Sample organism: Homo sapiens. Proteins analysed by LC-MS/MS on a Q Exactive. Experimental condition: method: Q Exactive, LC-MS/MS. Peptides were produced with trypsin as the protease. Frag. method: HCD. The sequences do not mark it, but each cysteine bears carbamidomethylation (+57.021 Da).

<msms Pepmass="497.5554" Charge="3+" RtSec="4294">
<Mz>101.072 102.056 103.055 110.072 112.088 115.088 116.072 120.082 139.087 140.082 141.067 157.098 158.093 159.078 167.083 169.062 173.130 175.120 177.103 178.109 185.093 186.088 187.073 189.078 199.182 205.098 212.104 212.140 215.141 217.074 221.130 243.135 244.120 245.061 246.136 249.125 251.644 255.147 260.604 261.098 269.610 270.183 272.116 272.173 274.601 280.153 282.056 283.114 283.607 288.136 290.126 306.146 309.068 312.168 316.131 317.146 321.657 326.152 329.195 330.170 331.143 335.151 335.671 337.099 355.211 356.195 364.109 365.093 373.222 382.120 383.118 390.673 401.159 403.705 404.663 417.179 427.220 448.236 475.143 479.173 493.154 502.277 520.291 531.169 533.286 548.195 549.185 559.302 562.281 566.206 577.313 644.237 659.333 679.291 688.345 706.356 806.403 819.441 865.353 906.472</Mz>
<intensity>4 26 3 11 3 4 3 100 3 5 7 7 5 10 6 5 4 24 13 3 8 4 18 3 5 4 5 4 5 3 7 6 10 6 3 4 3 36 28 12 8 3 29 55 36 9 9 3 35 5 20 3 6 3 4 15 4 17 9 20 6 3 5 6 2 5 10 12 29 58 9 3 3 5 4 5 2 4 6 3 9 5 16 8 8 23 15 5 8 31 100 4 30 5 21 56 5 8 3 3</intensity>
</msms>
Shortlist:
- [+43.0058]-M[+15.9949]CHPSIEGFTPR (confidence 0.90)
Chemical formula: C62H95N19O20S2
Mass error: +0.1 ppm
Explained intensity: 52%
From protein: Carbamoyl-phosphate synthase [ammonia], mitochondrial (CPS1, P31327)
Residues: 815-826
Protein's organism: Homo sapiens
Neutral mass: 1489.644 Da
Order not shown by the fragments: M1-P4
Assigned peaks: 102.056 is Imm-E, 110.072 is Imm-H, 112.088 is Imm-R-17, 120.082 is Imm-F, 157.098 is int. PS-28, 158.093 is y1-17, 159.078 is int. EG-28, 167.083 is int. PS-18, 169.062 is int. EG-18, 175.120 is y1, 177.103 is int. GF-28, 178.109 is y3-18^2+, 185.093 is int. PS, 187.073 is int. EG, 205.098 is int. GF, 215.141 is int. IE-28, 221.130 is int. FT-28, 243.135 is int. IE, 249.125 is int. FT, 251.644 is y4-18^2+, 255.147 is y2-17, 272.173 is y2, 280.153 is y5-18^2+, 288.136 is int. GFT-18, 306.146 is int. GFT, 330.170 is int. SIE, 355.211 is y3-18, 356.195 is y3-17, 373.222 is y3, 427.220 is int. PSIE, 502.277 is y4-18, 520.291 is y4, 559.302 is y5-18, 562.281 is y10-17^2+, 577.313 is y5, 688.345 is y6-18, 706.356 is y6, 819.441 is y7, 906.472 is y8